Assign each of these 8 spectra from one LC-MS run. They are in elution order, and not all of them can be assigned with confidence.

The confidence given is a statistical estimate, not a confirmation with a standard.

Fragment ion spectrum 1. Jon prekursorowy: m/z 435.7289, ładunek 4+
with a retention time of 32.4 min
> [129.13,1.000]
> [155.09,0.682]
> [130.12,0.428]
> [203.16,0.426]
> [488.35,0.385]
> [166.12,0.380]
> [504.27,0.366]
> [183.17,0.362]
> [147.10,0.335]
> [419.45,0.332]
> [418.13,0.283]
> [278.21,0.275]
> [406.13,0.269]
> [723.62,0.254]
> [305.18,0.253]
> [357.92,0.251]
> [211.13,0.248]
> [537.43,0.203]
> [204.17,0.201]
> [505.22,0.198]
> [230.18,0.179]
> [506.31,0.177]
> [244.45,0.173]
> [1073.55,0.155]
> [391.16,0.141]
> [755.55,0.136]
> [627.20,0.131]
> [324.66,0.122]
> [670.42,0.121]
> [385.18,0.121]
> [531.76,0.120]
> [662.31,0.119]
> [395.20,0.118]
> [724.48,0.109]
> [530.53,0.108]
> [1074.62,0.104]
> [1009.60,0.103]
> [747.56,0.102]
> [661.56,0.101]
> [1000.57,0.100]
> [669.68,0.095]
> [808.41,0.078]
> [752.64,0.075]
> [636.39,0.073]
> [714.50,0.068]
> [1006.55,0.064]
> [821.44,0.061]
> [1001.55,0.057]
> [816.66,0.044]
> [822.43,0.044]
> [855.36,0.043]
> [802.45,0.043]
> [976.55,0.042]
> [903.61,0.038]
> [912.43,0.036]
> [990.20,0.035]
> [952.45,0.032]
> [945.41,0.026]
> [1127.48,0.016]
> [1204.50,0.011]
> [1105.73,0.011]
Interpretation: VMGNAGHPSSLK(+57.02)P(+15.99)IMK
Reliability: very low, 25%
Runners-up: VMGNAGHP(+15.99)SSLK(+57.02)PIMK (very low, 20%); VMGNAGHPSSLK(+57.02)PIM(+15.99)K (very low, 15%); VM(+15.99)GNAGHPSSLK(+57.02)PIMK (very low, 10%)
Positional isomers that this scan does not fully resolve.
Ions assigned under the best match:
y1	147.10
y2	278.21
y3	391.16
y4	504.27
y6	802.45
y8	976.55
y9	1073.55
y9 2+	537.43
y12 2+	669.68
y14 2+	755.55
b14 3+	488.35
y1-H2O	129.13
b4-NH3	385.18
a2	203.16
y9 M+1	1074.62

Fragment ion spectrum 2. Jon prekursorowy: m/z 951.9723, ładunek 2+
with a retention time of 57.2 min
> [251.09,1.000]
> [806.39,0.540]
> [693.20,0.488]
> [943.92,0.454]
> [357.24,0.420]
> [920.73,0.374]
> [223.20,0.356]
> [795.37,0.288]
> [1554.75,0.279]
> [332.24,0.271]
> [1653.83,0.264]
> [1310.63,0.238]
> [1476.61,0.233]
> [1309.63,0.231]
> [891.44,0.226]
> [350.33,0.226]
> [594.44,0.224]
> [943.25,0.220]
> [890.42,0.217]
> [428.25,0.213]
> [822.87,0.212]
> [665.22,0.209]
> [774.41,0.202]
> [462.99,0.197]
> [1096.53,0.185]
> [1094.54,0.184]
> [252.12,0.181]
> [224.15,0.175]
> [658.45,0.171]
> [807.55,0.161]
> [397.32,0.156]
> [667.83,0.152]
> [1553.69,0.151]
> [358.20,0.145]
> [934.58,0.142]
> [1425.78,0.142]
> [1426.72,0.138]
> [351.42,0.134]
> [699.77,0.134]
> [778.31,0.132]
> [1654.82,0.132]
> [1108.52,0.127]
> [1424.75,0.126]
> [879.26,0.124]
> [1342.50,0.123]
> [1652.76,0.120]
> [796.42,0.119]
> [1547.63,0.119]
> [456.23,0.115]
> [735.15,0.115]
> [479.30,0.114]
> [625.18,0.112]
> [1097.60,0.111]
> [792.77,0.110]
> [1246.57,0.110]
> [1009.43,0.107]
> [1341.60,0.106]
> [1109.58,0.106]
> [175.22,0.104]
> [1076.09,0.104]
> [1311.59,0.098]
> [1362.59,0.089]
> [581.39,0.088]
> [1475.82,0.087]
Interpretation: HLVEN(+0.98)NVAMVHDDAPLK
Reliability: fairly high, 95%
PTMs: deamidation on N5 | Theoretical neutral mass: 1901.9305 Da | Cleavages seen: 10 of 16 | Stretches of unproven order: H1-L2, N6-V7, A8-M9, P15-K17
Ions assigned:
y3	357.24
y4	428.25
y6	658.45
y7	795.37
y10	1096.53
y12	1309.63
y13	1424.75
y14	1553.69
y15	1652.76
b2	251.09
b3	350.33
b4	479.30
b9	1009.43
b10	1108.52
y7-NH3	778.31
b3-H2O	332.24
a2	223.20
p-NH3 2+	943.92
y3 M+1	358.20
y7 M+1	796.42
y10 M+1	1097.60
b10 M+1	1109.58
y12 M+1	1310.63

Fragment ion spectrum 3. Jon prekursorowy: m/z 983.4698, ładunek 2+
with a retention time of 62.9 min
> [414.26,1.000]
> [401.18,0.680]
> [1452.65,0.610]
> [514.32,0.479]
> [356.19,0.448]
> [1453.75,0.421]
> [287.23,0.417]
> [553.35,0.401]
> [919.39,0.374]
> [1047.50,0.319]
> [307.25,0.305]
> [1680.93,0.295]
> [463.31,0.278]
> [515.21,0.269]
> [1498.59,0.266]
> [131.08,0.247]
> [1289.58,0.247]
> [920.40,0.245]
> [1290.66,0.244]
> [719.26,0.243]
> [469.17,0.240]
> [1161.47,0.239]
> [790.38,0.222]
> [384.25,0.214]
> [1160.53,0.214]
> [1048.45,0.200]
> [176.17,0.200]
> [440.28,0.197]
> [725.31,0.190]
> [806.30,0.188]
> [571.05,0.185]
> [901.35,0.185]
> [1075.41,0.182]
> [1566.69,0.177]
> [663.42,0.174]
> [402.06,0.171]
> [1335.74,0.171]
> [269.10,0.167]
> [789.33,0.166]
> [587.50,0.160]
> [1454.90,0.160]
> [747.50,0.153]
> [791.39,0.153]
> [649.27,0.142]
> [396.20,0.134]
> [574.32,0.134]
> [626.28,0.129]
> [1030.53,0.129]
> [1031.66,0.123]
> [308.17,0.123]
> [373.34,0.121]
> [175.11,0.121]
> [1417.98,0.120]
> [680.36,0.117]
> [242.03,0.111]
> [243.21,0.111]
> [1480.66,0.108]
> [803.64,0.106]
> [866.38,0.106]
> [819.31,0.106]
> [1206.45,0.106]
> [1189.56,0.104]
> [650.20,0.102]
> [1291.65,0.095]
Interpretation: (+57.02)-TQNIYELQEAGAQGVC(+57.02)K
Reliability: medium, 75%
Ions assigned:
y2	307.25
y4	463.31
y7	719.26
y8	790.38
y8 2+	396.20
y10	1047.50
y11	1160.53
y12	1289.58
y13	1452.65
b2	287.23
b3	401.18
b4	514.32
b6	806.30
y5-NH3	574.32
b2-H2O	269.10
b3-NH3	384.25
b6-NH3	789.33
a1	131.08
a5	649.27
b7-H2O or y9-H2O	901.35
y9 or b7	919.39
b8-NH3 or y10-NH3	1030.53
b3 M+1	402.06
y10 M+1	1048.45
y12 M+1	1290.66
y13 M+1	1453.75

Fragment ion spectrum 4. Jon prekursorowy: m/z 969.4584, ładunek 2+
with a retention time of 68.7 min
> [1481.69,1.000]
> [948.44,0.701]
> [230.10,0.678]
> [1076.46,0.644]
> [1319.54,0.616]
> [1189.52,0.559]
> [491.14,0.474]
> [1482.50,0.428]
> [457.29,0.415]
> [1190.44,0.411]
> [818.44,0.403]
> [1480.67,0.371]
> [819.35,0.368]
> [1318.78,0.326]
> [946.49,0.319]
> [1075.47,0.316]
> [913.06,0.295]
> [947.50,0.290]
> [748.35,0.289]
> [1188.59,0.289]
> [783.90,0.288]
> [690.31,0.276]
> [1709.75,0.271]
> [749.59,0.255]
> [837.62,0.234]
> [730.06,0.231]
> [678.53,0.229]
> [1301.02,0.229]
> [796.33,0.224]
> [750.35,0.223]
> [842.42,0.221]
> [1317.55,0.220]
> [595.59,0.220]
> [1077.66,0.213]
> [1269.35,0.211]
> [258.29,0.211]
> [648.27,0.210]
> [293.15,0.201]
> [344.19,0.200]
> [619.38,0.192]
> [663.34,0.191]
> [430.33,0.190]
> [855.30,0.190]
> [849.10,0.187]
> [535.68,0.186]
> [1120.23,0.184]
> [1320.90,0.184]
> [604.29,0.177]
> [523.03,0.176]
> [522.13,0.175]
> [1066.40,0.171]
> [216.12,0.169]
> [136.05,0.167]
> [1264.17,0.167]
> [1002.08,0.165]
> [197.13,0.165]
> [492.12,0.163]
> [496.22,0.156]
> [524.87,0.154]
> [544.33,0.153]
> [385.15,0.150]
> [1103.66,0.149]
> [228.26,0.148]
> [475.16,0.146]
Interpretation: TQNIYELQ(+0.98)EAGAQGVC(+57.02)R
Reliability: low, 55%
Runners-up: TQNIYELQEAGAQ(+0.98)GVC(+57.02)R (very low, 15%); TQNIYELQEAGAQGVC(+57.02)R with an M+1 precursor (very low, 5%)
Ions assigned under the best match:
y4	491.14
y5	619.38
y6	690.31
y8	818.44
y10	1076.46
y11	1189.52
y11 2+	595.59
y12	1318.78
y13	1481.69
b2	230.10
b3	344.19
b4	457.29
b12	1319.54
immonium Y	136.05
y4 M+1	492.12
y11 M+1	1190.44
y13 M+1	1482.50

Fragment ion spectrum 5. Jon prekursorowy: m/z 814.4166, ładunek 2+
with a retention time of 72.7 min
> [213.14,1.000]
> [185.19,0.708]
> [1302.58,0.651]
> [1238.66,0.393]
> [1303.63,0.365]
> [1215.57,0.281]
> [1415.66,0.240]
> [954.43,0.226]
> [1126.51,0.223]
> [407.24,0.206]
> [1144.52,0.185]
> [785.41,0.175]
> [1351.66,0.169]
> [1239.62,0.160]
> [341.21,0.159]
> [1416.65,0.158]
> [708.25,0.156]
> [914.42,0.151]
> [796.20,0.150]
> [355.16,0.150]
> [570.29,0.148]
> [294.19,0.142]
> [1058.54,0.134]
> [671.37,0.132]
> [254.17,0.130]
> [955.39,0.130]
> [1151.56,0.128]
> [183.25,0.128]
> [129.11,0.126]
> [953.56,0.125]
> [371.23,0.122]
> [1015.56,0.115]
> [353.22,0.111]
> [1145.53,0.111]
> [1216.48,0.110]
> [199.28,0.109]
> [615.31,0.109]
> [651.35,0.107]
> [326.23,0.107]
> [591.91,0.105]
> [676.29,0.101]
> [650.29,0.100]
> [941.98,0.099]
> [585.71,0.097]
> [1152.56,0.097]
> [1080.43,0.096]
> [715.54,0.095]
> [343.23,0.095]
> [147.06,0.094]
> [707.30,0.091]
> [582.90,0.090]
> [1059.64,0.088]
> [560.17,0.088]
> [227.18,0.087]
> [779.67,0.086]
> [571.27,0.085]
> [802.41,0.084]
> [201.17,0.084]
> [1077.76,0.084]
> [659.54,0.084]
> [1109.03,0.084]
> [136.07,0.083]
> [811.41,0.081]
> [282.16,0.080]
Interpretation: VLISAT(+27.99)TENTYLM(+15.99)K
Reliability: medium, 80%
Runners-up: VLISATT(+27.99)ENTYLM(+15.99)K (very low, 10%)
Positional isomers that this scan does not fully resolve.
Ions assigned under the best match:
y1	147.06
y2	294.19
y3	407.24
y4	570.29
y5	671.37
y6	785.41
y7	914.42
y8	1015.56
y9	1144.52
y10	1215.57
y11	1302.58
y12	1415.66
b2	213.14
b3	326.23
b10	1058.54
y1-H2O	129.11
y9-H2O	1126.51
a2	185.19
immonium Y	136.07
b10 M+1	1059.64
y9 M+1	1145.53
y10 M+1	1216.48
y11 M+1	1303.63
y12 M+1	1416.65

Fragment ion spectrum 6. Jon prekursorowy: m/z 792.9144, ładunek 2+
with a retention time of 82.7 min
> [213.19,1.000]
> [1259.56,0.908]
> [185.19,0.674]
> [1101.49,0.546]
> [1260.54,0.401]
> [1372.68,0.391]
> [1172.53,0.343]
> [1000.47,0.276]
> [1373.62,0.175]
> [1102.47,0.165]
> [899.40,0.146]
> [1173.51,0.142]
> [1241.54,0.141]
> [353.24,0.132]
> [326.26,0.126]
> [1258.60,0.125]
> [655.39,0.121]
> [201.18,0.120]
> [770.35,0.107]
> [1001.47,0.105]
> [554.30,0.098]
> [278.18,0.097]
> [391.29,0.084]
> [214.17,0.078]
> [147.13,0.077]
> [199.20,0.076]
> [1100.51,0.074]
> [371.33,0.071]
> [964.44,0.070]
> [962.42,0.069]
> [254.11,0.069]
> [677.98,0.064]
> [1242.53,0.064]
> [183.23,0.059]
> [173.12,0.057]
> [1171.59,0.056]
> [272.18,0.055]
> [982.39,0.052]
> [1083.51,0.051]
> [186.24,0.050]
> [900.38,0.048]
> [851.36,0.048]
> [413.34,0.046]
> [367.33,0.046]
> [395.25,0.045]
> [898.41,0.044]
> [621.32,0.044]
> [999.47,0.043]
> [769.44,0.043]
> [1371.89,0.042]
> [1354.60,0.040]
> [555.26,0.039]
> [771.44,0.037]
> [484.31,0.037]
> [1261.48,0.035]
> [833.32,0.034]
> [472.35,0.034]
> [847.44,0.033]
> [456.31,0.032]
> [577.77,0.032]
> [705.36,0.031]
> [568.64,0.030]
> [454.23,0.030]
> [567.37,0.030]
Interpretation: VLISATTEN(+0.98)TYLMK
Reliability: high, 98%
PTMs: deamidation on N9 | Theoretical neutral mass: 1583.8117 Da | Cleavages seen: 12 of 13 | Stretches of unproven order: V1-L2
Ions assigned:
y1	147.13
y2	278.18
y3	391.29
y4	554.30
y5	655.39
y6	770.35
y7	899.40
y8	1000.47
y9	1101.49
y10	1172.53
y11	1259.56
y12	1372.68
b2	213.19
b3	326.26
b4	413.34
b5	484.31
y8-H2O	982.39
y9-H2O	1083.51
y11-H2O	1241.54
y12-H2O	1354.60
b4-H2O	395.25
b6-H2O	567.37
a2	185.19
a5	456.31
y4 M+1	555.26
y6 M+1	771.44
y7 M+1	900.38
y8 M+1	1001.47
y9 M+1	1102.47
y10 M+1	1173.51
y11 M+1	1260.54
y12 M+1	1373.62

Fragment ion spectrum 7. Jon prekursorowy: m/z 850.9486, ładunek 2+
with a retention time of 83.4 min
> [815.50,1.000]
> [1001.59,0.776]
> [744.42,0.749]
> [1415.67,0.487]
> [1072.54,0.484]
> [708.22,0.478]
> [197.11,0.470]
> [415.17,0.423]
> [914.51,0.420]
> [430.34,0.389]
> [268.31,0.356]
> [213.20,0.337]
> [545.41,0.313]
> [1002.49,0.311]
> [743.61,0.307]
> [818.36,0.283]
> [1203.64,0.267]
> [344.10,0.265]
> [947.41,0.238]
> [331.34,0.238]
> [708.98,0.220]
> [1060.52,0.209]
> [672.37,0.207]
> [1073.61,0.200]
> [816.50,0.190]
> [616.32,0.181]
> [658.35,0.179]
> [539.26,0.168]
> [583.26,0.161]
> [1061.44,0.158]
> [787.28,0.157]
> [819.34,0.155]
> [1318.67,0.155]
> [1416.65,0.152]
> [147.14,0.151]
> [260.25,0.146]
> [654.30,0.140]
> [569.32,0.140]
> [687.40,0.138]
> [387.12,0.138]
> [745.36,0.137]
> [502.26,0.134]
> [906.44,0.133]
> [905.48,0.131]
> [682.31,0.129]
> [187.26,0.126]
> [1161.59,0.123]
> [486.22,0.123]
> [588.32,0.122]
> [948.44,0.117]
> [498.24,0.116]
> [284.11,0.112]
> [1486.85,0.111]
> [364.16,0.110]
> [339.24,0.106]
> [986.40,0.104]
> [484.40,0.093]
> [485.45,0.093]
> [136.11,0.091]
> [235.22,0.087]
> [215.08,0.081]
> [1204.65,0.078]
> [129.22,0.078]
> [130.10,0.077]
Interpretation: ITAPDMASVAGAAN(+0.98)VAIK
Reliability: high, 99%
PTMs: deamidation on N14 | Theoretical neutral mass: 1699.8815 Da | Cleavages seen: 16 of 17 | Stretches of unproven order: I1-T2
Ions assigned:
y1	147.14
y2	260.25
y3	331.34
y4	430.34
y5	545.41
y6	616.32
y7	687.40
y8	744.42
y9	815.50
y10	914.51
y11	1001.59
y12	1072.54
y13	1203.64
y14	1318.67
y15	1415.67
y15 2+	708.22
y16	1486.85
b2	215.08
b5	498.24
b8	787.28
y1-H2O	129.22
b2-H2O	197.11
b3-H2O	268.31
b7-H2O	682.31
a2	187.26
a7	672.37
y8 M+1	745.36
y9 M+1	816.50
y11 M+1	1002.49
y12 M+1	1073.61
y13 M+1	1204.65
y15 M+1	1416.65

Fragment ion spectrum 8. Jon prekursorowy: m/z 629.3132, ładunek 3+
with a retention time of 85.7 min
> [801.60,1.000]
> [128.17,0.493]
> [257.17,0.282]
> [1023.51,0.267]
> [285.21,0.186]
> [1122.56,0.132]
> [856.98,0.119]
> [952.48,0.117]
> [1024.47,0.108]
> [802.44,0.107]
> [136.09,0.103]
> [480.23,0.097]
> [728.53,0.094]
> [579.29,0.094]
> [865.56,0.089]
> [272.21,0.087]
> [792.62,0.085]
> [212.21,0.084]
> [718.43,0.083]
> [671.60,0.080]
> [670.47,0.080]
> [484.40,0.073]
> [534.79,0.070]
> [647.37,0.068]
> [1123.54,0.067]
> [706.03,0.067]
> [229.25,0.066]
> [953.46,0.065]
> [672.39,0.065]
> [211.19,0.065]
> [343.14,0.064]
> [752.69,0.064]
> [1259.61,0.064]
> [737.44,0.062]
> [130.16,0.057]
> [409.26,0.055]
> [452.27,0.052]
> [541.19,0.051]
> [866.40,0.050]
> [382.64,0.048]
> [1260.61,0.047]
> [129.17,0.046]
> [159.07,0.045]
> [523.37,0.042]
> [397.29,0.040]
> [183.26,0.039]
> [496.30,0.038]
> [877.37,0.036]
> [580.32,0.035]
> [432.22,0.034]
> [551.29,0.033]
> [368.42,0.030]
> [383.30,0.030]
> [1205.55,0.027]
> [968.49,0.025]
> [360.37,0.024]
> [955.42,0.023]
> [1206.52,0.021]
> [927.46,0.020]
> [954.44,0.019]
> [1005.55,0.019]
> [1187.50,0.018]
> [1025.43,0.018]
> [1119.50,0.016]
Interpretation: (+42.01)-IEPNMHVASFAYSHIK
Reliability: fairly high, 85%
PTMs: acetylation on the N-terminus | Theoretical neutral mass: 1884.9193 Da | Cleavages seen: 11 of 15 | Stretches of unproven order: I1-E2, P3-N4, H14-K16
Ions assigned:
y3	397.29
y4	484.40
y5	647.37
y6	718.43
y7	865.56
y8	952.48
y9	1023.51
y10	1122.56
y11	1259.61
y14 2+	801.60
b2	285.21
b4	496.30
b7 2+	432.22
y1-NH3	130.16
y14-H2O 2+	792.62
y15-H2O 2+	856.98
a1	128.17
a2	257.17
immonium Y	136.09
y7 M+1	866.40
y8 M+1	953.46
y9 M+1	1024.47
y10 M+1	1123.54
y11 M+1	1260.61

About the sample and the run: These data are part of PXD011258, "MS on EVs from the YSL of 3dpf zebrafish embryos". The sample originates from Danio rerio. Conditions of this sample: material: extracellular vesicles. Enzyme: trypsin. MS/MS on LTQ Orbitrap, fragmentation by HCD. Fragments were measured at unit resolution, so match them within 0.5 m/z.